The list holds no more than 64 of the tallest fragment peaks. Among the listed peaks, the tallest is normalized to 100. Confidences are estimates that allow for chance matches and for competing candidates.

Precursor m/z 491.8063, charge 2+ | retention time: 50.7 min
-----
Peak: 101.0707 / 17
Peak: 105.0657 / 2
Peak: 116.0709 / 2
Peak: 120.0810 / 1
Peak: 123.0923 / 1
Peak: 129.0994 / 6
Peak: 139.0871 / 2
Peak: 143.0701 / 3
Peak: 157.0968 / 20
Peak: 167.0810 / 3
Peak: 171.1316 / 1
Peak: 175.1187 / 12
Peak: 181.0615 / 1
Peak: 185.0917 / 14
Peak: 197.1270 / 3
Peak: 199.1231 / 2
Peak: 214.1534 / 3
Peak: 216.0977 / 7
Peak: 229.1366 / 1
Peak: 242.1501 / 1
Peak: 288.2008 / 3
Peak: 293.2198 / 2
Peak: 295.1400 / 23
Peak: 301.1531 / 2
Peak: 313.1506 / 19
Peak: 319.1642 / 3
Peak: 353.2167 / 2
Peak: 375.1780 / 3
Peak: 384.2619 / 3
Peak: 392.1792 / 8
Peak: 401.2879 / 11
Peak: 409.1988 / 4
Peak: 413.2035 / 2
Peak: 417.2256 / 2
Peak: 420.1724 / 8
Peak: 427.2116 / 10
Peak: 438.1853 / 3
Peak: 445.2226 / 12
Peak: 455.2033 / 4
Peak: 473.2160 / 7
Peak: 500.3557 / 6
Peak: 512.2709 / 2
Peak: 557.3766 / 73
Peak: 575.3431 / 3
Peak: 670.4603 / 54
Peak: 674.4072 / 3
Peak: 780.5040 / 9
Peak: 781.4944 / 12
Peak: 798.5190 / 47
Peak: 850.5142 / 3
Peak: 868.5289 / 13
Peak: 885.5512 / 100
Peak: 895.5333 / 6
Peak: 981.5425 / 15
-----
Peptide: PSQIGVLLR
Confidence: near certain
Runners-up: -
Calculated mass: 981.5971 Da; Precursor mass error: +0.9 ppm; Bonds covered: 8 of 8; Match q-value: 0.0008; Order not shown by the fragments: none
Peak annotations: 101.0707 is immonium Q; 157.0968 is a2; 167.0810 is b2-H2O; 175.1187 is y1; 185.0917 is b2; 214.1534 is internal-QI-CO; 216.0977 is internal-SQ; 242.1501 is internal-QI; 288.2008 is y2; 295.1400 is b3-H2O; 313.1506 is b3; 384.2619 is y3-NH3; 401.2879 is y3; 500.3557 is y4; 557.3766 is y5; 670.4603 is y6; 781.4944 is y7-NH3; 798.5190 is y7; 868.5289 is y8-NH3; 885.5512 is y8

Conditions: Protease: trypsin.